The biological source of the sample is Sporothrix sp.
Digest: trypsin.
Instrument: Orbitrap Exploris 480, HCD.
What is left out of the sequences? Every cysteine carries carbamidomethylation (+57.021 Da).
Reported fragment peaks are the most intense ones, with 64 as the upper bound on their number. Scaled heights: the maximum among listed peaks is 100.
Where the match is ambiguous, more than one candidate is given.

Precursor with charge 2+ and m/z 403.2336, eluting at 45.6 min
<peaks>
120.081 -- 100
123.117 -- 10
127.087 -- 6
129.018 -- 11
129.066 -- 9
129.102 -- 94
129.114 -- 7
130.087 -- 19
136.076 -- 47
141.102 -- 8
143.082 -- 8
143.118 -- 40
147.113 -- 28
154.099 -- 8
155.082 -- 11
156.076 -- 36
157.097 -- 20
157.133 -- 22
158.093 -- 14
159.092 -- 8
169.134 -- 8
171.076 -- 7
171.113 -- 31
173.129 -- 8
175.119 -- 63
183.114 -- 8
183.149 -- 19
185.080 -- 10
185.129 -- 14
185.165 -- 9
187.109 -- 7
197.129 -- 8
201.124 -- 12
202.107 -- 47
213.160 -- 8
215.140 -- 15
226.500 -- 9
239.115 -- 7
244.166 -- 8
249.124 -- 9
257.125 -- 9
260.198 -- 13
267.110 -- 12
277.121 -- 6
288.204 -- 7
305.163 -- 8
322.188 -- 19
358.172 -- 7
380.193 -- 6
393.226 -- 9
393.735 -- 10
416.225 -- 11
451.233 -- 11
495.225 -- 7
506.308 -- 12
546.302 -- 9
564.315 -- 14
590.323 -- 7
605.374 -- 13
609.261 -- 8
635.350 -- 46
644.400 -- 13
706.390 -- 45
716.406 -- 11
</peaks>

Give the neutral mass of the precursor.
(m/z − 1.00728) × 2 = 804.453 Da.

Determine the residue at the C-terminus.
That is arginine (R).

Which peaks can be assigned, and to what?
y1 = 175.12; y2 = 322.19; y3 = 451.23; y4 = 564.32; y5 = 635.35; y6 = 706.39; b2 = 171.11; y1-17 = 158.09; y2-17 = 305.16; y4-18 = 546.30; a2 = 143.12; immonium F = 120.08; immonium R = 129.11

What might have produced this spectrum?
VAALEFR (99%)

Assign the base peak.
The m/z 120.081 peak is immonium F, meaning the immonium ion of phenylalanine.

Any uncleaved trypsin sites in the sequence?
The peptide contains none.

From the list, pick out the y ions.
y1, y2, y3, y4, y5 and y6.